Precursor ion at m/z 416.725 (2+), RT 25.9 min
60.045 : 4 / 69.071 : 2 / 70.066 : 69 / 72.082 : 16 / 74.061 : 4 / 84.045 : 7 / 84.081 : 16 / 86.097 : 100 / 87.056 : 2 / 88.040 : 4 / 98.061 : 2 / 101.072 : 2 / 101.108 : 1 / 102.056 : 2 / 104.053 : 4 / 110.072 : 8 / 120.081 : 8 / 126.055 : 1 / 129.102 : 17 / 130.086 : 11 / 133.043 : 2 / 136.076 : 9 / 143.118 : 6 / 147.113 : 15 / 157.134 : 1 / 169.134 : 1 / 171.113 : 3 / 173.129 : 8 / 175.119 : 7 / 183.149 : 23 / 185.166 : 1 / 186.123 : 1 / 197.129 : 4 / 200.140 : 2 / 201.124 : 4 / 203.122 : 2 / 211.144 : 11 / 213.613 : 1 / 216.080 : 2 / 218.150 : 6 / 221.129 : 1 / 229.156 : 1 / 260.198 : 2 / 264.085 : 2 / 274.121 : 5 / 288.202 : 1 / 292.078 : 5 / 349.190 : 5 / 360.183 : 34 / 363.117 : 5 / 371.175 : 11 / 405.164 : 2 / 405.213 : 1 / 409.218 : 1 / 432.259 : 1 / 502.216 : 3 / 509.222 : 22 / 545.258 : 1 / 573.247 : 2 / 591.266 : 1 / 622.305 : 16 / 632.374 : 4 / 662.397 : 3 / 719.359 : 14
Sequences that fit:
1. LPIC[+57.0215]MAK, probability 0.99
Mods: carbamidomethylation on C4 | Chemical formula: C36H65N9O9S2 | Monoisotopic mass: 831.4347 Da | Backbone bonds with an ion: 6 of 6 | Residues the ladder does not order: none
Ion assignments: 86.10 immonium L/I, 70.07 immonium P, 360.18 y6 2+, 183.15 a2, 509.22 y4, 129.10 y1-H2O, 84.08 immonium K-NH3, 622.31 y5, 147.11 y1, 719.36 y6, 130.09 y1-NH3, 371.18 internal-PIC[+57.0215], 211.14 b2, 218.15 y2, 349.19 y3, 363.12 internal-C[+57.0215]MA, 292.08 internal-C[+57.0215]M, 274.12 internal-IC[+57.0215], 104.05 immonium M, 201.12 y2-NH3, 502.22 internal-PIC[+57.0215]M, 405.16 internal-IC[+57.0215]M, 264.09 internal-C[+57.0215]M-CO, 133.04 immonium C(cam), 200.14 y2-H2O, 101.11 immonium K

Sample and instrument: The protease here was trypsin. Fragmentation: HCD.